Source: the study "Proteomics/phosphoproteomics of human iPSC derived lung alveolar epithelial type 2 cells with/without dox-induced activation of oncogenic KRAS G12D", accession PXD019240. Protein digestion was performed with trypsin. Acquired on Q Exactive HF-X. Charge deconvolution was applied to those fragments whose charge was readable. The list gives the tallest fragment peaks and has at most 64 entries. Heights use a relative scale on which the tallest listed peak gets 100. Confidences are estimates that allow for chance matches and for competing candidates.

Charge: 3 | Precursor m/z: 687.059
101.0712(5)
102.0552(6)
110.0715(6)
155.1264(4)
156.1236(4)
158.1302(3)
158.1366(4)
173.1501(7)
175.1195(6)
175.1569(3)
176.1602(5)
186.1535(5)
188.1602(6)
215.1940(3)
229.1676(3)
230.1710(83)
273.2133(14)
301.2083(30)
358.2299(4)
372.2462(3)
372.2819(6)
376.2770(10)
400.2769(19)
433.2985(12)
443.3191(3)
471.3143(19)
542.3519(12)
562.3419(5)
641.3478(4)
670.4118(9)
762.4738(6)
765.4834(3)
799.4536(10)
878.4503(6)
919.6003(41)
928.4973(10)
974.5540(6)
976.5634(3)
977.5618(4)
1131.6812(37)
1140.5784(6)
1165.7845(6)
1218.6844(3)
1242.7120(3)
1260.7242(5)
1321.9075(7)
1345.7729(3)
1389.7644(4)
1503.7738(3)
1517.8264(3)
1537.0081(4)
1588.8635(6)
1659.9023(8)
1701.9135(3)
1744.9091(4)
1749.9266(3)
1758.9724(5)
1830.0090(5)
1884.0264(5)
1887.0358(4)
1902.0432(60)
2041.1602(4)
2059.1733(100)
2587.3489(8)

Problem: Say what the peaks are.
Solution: y1 +K[TMT6plex] at 376.2770; y2 +G at 433.2985; y3 +E at 562.3419; y4 +K[TMT6plex] at 919.6003; y6 +PD at 1131.6812; y7 +E at 1260.7242; y8 +E at 1389.7644; y9 +Q at 1517.8264; y10 +A at 1588.8635; y11 +A at 1659.9023; y12 +V at 1758.9724; b1 +[TMT6plex]-A at 301.2083; b2 +V at 400.2769; b3 +A at 471.3143; b4 +A at 542.3519; b5 +Q at 670.4118; b6 +E at 799.4536; b7 +E at 928.4973; b9 +PD at 1140.5784; y7-H2O at 1242.7120; a1 at 273.2133; a2 at 372.2819; a3 at 443.3191; p at 2059.1733; immonium Q at 101.0712; immonium E at 102.0552; cleaved tag at 230.1710

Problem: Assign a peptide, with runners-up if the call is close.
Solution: [TMT6plex]-AVAAQEEPDK[TMT6plex]EGK[TMT6plex], probability 99%

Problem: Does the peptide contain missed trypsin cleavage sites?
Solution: 1, located after K10.

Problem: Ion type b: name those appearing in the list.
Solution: b1, b2, b3, b4, b5, b6, b7 and b9.